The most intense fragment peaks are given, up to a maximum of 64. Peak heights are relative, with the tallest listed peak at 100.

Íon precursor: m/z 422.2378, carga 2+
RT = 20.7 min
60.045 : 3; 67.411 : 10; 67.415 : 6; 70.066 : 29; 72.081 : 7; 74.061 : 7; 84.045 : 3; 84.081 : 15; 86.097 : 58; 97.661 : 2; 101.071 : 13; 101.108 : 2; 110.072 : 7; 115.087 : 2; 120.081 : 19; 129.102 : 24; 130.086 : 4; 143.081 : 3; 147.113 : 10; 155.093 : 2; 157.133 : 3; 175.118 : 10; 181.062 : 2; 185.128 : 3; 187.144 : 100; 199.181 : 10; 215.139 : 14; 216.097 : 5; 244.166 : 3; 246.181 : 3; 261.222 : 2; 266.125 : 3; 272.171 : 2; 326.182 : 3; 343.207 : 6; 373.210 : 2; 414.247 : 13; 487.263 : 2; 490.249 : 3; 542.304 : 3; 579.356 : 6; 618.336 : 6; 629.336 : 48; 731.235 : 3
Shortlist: {"TISQAPAR": "confident"}
Calculated monoisotopic mass: 842.4610 Da
Precursor mass error: +0.0 ppm
Intensity explained: 66%
From protein: Zinc phosphodiesterase ELAC protein 2 (ELAC2, Q9BQ52)
Position in protein: 21-28
Species: Homo sapiens
Observed mass: 842.461 Da
Stretches of unproven order: T1-I2, P6-A7
Assigned peaks:
| m/z | ion |
|---|---|
| 175.118 | y1+ +R |
| 343.207 | y3+ +PA |
| 414.247 | y4+ +A |
| 542.304 | y5+ +Q |
| 629.336 | y6+ +S |
| 215.139 | b2+ +TI |
| 326.182 | y3-NH3+ |
| 74.061 | a1+ |
| 187.144 | a2+ |
| 216.097 | int(SQ) |
| 60.045 | imm(S) |
| 70.066 | imm(P) |
| 84.045 | imm(Q-NH3) |
| 86.097 | imm(L/I) |
| 101.071 | imm(Q) |

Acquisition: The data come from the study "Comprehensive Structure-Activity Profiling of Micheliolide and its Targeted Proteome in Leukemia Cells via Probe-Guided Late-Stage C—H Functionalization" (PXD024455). The sample was prepared from Homo sapiens. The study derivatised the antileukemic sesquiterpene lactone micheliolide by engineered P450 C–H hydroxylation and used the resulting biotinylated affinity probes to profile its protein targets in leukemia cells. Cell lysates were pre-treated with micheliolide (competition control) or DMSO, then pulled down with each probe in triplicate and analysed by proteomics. The sample: strain: M9-ENL1; material: cell lysate; extract: neutravidin pull-down with biotinylated micheliolide probe. The protein sample was treated with trypsin for digestion. How were the spectra acquired? On Q Exactive Plus, using HCD.